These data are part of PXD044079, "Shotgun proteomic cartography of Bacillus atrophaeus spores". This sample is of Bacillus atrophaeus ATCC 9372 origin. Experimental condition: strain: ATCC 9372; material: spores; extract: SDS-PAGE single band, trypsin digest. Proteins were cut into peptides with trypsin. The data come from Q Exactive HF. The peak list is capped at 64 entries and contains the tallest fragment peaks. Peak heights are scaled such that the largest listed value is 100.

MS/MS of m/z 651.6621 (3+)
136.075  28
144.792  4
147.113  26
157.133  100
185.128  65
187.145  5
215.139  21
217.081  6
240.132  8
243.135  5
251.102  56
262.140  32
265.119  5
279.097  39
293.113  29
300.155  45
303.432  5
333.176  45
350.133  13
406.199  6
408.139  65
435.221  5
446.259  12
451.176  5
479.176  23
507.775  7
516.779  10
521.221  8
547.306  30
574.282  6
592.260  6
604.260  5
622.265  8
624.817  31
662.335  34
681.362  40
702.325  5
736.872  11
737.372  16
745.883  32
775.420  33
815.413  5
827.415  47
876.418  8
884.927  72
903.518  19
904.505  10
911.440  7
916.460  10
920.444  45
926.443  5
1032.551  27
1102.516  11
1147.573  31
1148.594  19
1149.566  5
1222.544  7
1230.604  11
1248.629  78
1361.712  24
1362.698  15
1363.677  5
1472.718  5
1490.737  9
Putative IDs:
* LADYEITDEKLDTIADK, secure
Mods: none | Elemental formula: C85H137N19O33 | Theoretical neutral mass: 1951.9626 Da | Error: +0.9 ppm | Protein match: YugJ (BATR1942_13530, A0ABN3ZCA4) | Position in protein: 345-361 | Taxon: Bacillus atrophaeus
Interpreted peaks: 136.075 imm(Y); 147.113 y(1); 157.133 a(2); 185.128 b(2); 187.145 int. IT-CO; 215.139 int. IT; 217.081 int. TD; 243.135 int. EI; 251.102 int. DY-CO; 262.140 y(2); 265.119 int. YE-CO; 279.097 int. DY; 293.113 int. YE; 300.155 b(3); 333.176 y(3); 350.133 int. ADY; 406.199 int. YEI; 408.139 int. DYE; 446.259 y(4); 479.176 int. ADYE; 507.775 y(9)-H2O++; 516.779 y(9)++; 521.221 int. DYEI; 547.306 y(5); 592.260 b(5); 624.817 y(11)++; 662.335 y(6); 681.362 y(12)++; 736.872 y(13)-H2O++; 737.372 y(13)-NH3++; 745.883 y(13)++; 775.420 y(7); 827.415 y(14)++; 876.418 y(15)-NH3++; 884.927 y(15)++; 903.518 y(8); 911.440 y(16)-H2O++; 920.444 y(16)++; 1032.551 y(9); 1147.573 y(10); 1230.604 y(11)-H2O; 1248.629 y(11); 1361.712 y(12); 1490.737 y(13)